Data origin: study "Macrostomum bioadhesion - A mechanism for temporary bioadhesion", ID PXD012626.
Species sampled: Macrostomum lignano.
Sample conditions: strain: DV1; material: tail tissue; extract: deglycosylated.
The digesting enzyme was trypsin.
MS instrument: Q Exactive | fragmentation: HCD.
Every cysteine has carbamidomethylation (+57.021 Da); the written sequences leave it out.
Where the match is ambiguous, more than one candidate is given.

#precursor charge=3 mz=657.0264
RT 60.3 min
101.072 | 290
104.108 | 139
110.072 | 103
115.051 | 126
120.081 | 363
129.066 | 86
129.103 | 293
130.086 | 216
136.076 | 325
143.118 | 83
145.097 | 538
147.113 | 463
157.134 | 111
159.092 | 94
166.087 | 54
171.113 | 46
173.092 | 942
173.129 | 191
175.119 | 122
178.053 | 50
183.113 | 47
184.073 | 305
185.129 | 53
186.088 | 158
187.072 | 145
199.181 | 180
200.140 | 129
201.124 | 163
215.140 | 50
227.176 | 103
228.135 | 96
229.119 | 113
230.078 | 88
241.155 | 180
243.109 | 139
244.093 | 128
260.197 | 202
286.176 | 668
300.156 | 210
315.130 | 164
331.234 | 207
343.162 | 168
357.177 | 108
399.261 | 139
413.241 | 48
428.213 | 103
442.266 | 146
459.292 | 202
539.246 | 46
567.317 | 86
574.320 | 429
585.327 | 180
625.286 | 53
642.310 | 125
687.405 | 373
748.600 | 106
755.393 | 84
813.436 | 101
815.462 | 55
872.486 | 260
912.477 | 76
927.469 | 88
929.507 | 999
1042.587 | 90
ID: TALLGELDNLGGQLDQAIK
Confidence in the match: 0.99
Elemental formula: C85H145N23O30
Calculated monoisotopic mass: 1968.0528 Da
Error: +2.3 ppm
Backbone bonds with an ion: 15 of 18
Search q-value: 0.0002
Precursor neutral mass: 1968.057 Da
Stretches of unproven order: T1-A2, G5-E6, L7-D8
Matched peaks: y1 147.11 | y2 260.20 | y3 331.23 | y4 459.29 | y5 574.32 | y6 687.41 | y7 815.46 | y8 872.49 | y9 929.51 | y10 1042.59 | b2 173.09 | b3 286.18 | b4 399.26 | b6 585.33 | b8 813.44 | y1-H2O 129.10 | y1-NH3 130.09 | y4-NH3 442.27 | y9-NH3 912.48 | b6-H2O 567.32 | a2 145.10 | internal GG 115.05 | internal LG-CO 143.12 | internal AL-CO 157.13 | internal LG 171.11 | internal AL 185.13 | internal GQ 186.09 | internal GE 187.07 | internal LL-CO 199.18 | internal NL-CO 200.14 | internal LD-CO 201.12 | internal LL 227.18 | internal NL 228.14 | internal LD 229.12 | internal DN 230.08 | internal GGQ 243.11 | internal DQ 244.09 | internal LGE 300.16 | internal DQA 315.13 | internal LDN 343.16 | internal QLD 357.18 | internal LLGE 413.24 | internal LDQA 428.21 | Q immonium 101.07